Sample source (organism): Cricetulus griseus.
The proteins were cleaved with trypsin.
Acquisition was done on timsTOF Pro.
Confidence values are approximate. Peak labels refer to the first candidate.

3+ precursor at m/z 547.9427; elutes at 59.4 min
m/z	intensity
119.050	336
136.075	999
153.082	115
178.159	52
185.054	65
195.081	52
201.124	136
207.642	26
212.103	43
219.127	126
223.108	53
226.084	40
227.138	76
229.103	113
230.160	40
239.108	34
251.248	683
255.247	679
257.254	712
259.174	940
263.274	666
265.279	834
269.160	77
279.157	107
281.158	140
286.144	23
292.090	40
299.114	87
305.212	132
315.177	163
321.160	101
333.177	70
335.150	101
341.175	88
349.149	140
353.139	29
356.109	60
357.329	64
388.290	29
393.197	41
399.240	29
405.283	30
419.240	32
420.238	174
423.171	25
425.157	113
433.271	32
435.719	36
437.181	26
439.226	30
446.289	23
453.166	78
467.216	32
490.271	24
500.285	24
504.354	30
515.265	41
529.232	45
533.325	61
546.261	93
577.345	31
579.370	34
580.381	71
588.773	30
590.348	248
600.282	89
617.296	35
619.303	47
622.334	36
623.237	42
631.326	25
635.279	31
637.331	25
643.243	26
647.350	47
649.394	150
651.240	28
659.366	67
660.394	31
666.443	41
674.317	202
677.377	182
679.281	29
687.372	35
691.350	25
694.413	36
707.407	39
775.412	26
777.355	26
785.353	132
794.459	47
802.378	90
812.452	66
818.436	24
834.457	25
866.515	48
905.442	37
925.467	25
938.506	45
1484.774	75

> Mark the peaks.
y4	546.261
y5	617.296
y6	674.317
y7	802.378
b1	420.238
b2	533.325
b3	590.348
b4	677.377
y4-NH3	529.232
y5-NH3	600.282
y7-NH3	785.353
b4-H2O	659.366
internal YQG	349.149
imm(Y)	136.075
intact tag	305.212

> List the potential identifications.
[TMTpro]-DLGSYQGAQENR - secure

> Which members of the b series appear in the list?
b1, b2, b3 and b4.

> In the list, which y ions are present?
y4, y5, y6 and y7.

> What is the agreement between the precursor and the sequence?
Compared with the calculated m/z (547.9432), the error amounts to -1.0 ppm.

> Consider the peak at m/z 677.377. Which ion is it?
The peak at m/z 677.377 is the ion b4, which here means the first 4 residues (DLGS), charge 1+.